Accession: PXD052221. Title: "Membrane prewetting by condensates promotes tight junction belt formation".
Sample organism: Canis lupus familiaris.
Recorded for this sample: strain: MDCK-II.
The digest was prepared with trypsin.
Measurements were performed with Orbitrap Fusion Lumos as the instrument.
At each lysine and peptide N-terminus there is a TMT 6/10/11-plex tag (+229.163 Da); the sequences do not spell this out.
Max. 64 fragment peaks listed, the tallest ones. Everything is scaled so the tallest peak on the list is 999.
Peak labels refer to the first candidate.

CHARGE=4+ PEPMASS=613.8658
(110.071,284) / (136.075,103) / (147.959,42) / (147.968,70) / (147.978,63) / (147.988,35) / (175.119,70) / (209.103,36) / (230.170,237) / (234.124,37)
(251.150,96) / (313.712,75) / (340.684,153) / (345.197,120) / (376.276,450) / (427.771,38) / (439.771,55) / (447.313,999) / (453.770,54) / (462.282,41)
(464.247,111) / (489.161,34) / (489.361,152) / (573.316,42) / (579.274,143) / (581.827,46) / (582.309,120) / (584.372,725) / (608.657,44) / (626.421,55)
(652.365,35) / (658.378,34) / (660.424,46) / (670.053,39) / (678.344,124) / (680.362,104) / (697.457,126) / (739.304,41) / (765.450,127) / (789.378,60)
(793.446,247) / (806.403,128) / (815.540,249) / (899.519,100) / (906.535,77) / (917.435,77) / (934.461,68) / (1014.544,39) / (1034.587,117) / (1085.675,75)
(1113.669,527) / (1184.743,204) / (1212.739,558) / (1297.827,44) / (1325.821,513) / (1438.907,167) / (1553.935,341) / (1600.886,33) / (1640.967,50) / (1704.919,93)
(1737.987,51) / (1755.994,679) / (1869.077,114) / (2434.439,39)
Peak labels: {"376.276": "y1", "447.313": "y2", "584.372": "y3", "697.457": "y4", "899.519": "y6", "1014.544": "y7", "345.197": "b1", "815.540": "b3", "1113.669": "b6", "1212.739": "b7", "1325.821": "b8", "1438.907": "b9", "1553.935": "b10", "1640.967": "b11", "1755.994": "b12", "1869.077": "b13", "1737.987": "b12-H2O", "1085.675": "a6", "1184.743": "a7", "1297.827": "a8", "209.103": "int. HA", "251.150": "int. LH", "110.071": "imm. H", "230.170": "intact tag"}
ID: DLKPSNVLLDSDLHAK [99%]
Modifications: only the fixed ones; Molecular formula: C101[13C]12H189N24[15N]3O32; Calculated monoisotopic mass: 2451.4306 Da; Precursor error: +1.4 ppm; Intensity explained: 69%; Bonds covered: 12 of 15; Precursor neutral mass: 2451.434 Da